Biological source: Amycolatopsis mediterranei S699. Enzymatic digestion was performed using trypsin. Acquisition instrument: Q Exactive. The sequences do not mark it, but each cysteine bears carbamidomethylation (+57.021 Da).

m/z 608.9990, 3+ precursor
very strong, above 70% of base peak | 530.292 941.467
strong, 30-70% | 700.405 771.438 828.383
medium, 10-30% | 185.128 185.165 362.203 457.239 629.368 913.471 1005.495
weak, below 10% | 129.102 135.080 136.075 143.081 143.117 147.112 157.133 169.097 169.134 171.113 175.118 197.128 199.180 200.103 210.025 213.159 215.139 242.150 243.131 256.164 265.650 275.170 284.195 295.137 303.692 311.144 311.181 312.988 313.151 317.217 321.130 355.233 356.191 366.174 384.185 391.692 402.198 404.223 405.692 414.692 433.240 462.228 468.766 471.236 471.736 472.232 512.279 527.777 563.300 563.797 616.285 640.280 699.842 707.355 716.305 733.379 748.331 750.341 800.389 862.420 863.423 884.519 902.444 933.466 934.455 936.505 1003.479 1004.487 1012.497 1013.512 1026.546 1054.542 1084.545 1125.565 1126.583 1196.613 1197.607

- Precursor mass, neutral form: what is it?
  Evaluating 3 × (m/z − 1.00728) gives 1823.975 Da.

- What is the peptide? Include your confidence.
  LDREDAAGLIAAVPASGAK
Assignment confidence: 99%

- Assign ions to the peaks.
  129.102 y1-H2O
143.081 int(AA)
143.117 int(GL-CO)
147.112 y1
157.133 int(IA-CO)
169.097 int(PA)
169.134 int(VP-CO)
171.113 int(GL)
185.128 int(IA)
197.128 int(VP)
200.103 int(AAG)
242.150 int(AGL)
256.164 int(IAA)
265.650 y6++
275.170 y3
284.195 int(GLI)
313.151 int(PASG)
355.233 int(AGLI)
362.203 y4
384.185 int(PASGA)
405.692 b8-H2O++
414.692 b8++
433.240 y5
462.228 b9-H2O++
471.236 b9++
512.279 y6-H2O
527.777 b10++
530.292 y6
563.300 b11++
563.797 b11++ 13C
629.368 y7
700.405 y8
771.438 y9
800.389 a8
828.383 b8
884.519 y10
913.471 a9
941.467 b9
1054.542 b10
1196.613 b12